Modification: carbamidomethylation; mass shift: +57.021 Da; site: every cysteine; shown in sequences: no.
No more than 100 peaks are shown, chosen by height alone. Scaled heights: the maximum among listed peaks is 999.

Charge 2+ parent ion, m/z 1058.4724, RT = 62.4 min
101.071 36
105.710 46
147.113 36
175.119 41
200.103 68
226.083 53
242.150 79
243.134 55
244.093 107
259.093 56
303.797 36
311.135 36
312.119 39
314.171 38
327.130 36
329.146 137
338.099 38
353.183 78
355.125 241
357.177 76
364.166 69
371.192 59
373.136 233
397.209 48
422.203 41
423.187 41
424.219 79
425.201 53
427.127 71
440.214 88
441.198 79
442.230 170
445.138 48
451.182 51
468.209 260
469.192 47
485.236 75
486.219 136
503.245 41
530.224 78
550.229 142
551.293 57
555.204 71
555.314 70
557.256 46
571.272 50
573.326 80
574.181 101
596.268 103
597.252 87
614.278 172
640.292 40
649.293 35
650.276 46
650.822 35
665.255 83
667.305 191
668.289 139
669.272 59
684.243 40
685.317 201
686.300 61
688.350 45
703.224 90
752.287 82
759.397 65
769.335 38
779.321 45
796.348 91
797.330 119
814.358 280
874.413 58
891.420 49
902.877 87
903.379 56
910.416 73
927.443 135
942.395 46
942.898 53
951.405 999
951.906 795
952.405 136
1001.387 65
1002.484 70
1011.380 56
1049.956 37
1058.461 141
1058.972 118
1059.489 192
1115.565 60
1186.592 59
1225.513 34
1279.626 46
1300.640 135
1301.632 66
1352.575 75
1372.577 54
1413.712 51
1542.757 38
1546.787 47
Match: LTPPGYDFTLCVSN(+0.98)GEGCK 99%
Error: +0.6 ppm; Explained intensity: 32%; Backbone bonds with an ion: 10 of 18; Observed mass: 2114.930 Da
Marked peaks:
951.405	y17++
951.906	y17++ isotope
550.229	y5
952.405	y17++ 2nd isotope
244.093	int GEG
902.877	y16++
665.255	y6
752.287	y7
353.183	int TPPG
530.224	int PPGYD
364.166	y3
903.379	y16++ isotope
1011.380	y9
1372.577	y12
942.898	y17-H2O++ isotope
226.083	int GEG-H2O
891.420	b8
942.395	y17-H2O++
1049.956	p-NH3++
147.113	y1
1225.513	y11

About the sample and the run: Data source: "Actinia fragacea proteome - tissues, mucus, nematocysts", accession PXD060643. Biological source: Actinia fragacea. Sample details: extract: SDT buffer protein extract, trypsin digest. Digest: trypsin. For these measurements the instrument was Q Exactive HF and fragmentation was done by HCD.